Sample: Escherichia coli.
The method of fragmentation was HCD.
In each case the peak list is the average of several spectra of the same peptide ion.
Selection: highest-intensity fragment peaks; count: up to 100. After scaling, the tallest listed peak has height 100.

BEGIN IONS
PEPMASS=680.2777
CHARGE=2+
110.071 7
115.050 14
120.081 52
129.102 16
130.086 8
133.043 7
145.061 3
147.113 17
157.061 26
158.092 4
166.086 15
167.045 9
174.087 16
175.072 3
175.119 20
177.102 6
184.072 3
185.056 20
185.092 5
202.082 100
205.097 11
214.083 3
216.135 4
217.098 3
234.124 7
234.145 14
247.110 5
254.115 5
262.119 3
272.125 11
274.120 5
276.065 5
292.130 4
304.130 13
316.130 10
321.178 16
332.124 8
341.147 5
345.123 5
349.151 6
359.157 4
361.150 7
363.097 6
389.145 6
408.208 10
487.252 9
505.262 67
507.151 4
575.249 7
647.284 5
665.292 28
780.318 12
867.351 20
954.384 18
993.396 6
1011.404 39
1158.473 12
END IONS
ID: SNFGSSDC[+57.0215]PSSSK 99%
Modified residues: carbamidomethylation on C8 | Explained intensity: 83% | Bonds covered: 11 of 12 | Protein's organism: Escherichia coli
Interpreted peaks: 120.08 = imm F, 129.10 = y1-H2O, 130.09 = y1-NH3, 133.04 = imm C(cam), 145.06 = internal GS, 147.11 = y1, 157.06 = internal SS-H2O, 174.09 = a2, 175.07 = internal SS, 177.10 = internal FG-CO, 184.07 = b2-H2O, 185.06 = b2-NH3, 185.09 = internal PS, 202.08 = b2, 205.10 = internal FG, 216.14 = y2-H2O, 234.12 = internal NF-CO, 234.15 = y2, 254.12 = internal PSS-H2O, 262.12 = internal NF, 272.13 = internal PSS, 274.12 = internal FGS-H2O, 276.07 = internal DC[+57.0215], 292.13 = internal FGS, 321.18 = y3, 332.12 = b3-NH3, 345.12 = internal C[+57.0215]PS, 349.15 = b3, 359.16 = internal PSSS, 363.10 = internal SDC[+57.0215], 389.15 = b4-NH3, 408.21 = y4, 487.25 = y5-H2O, 505.26 = y5, 647.28 = y6-H2O, 665.29 = y6, 780.32 = y7, 867.35 = y8, 954.38 = y9, 993.40 = y10-H2O, 1011.40 = y10, 1158.47 = y11